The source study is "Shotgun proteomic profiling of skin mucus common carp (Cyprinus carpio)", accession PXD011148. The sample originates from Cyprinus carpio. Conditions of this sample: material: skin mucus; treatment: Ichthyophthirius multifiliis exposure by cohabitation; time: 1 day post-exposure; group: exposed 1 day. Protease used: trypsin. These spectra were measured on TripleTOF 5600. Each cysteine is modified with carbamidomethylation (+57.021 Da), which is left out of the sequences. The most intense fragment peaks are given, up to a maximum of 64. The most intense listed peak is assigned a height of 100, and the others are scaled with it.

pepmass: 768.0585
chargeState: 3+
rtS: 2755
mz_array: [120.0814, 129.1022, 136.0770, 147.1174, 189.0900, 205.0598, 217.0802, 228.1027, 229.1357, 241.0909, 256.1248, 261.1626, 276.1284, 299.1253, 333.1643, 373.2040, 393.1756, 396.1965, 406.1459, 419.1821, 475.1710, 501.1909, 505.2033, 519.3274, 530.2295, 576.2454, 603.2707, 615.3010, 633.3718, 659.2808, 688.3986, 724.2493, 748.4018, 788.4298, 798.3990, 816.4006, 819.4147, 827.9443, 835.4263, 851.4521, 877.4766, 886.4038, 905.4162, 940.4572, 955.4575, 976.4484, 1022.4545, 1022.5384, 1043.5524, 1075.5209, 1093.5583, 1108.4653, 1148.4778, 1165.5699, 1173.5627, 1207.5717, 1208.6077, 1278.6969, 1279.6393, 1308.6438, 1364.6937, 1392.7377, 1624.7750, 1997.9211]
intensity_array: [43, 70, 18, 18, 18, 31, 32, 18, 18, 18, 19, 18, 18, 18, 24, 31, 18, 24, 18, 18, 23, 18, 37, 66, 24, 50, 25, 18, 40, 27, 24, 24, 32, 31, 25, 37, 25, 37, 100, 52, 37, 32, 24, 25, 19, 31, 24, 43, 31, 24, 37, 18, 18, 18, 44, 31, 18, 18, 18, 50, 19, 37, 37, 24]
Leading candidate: SEGFQVYVNGKELYTFKHR
Reliability: 0.90
Mods: none; Theoretical neutral mass: 2301.1542 Da; Explained intensity: 22%; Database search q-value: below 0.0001; Measured neutral mass: 2301.154 Da; Order not fixed by the main ion series: S1-E2, G3-Q5, Y7-V8, G10-K11, E12-L13, T15-R19
Explained peaks:
y6+ 851.4521
imm F 120.0814
y13++ 827.9443
y8+ 1093.5583
y14++ 877.4766
y11+ 1392.7377
b2+ 217.0802
y17++ 1043.5524
y13-NH3++ 819.4147
y5+ 688.3986
imm Y 136.0770
a2+ 189.0900
y10+ 1278.6969